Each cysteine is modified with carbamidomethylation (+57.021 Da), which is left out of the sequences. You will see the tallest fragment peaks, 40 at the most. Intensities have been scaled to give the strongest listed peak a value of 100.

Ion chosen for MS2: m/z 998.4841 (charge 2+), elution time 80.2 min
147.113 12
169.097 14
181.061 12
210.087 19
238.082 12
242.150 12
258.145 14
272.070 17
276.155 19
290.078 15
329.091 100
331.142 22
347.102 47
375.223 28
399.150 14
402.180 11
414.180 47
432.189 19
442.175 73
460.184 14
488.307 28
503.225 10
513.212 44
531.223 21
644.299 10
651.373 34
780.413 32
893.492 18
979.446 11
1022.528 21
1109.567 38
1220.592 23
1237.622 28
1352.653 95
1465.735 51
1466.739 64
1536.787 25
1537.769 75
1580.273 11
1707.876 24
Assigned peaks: 147.113 (y1) | 276.155 (y2) | 375.223 (y3) | 488.307 (y4) | 651.373 (y5) | 780.413 (y6) | 893.492 (y7) | 1022.528 (y8) | 1109.567 (y9) | 1237.622 (y10) | 1352.653 (y11) | 1465.735 (y12) | 1536.787 (y13) | 290.078 (b2) | 347.102 (b3) | 460.184 (b4) | 531.223 (b5) | 644.299 (b6) | 258.145 (y2-H2O) | 1220.592 (y10-NH3) | 272.070 (b2-H2O) | 329.091 (b3-H2O) | 442.175 (b4-H2O) | 513.212 (b5-H2O) | 432.189 (a4) | 503.225 (a5) | 242.150 (internal GLA) | 331.142 (internal CGL) | 402.180 (internal CGLA) | 1466.739 (y12 isotope)
Leading candidate: ECGLALDQSEIEYLVEK
Reliability: high, 99%
Modified residues: only the fixed ones; Chemical formula: C86H138N20O32S; Calculated monoisotopic mass: 1994.9507 Da; Precursor error: +1.5 ppm; Matched intensity: 80%; Source protein: Phosphoribosylformylglycinamidine synthase (SMACR_03769, A0A8S8ZIR4); Position in protein: 184-200; Protein's organism: Sordaria macrospora; Stretches of unproven order: E1-C2

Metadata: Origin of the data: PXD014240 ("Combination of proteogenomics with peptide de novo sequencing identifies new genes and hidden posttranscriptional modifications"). Biological source: Sordaria macrospora. Sample details: strain: R19027 (wild type); genotype: wild type; genome: PRJNA391581; material: mycelium; time: 7 days; medium: BMM liquid medium; method: trypsin digestion, pH 8. The peptides come from proteins digested with trypsin.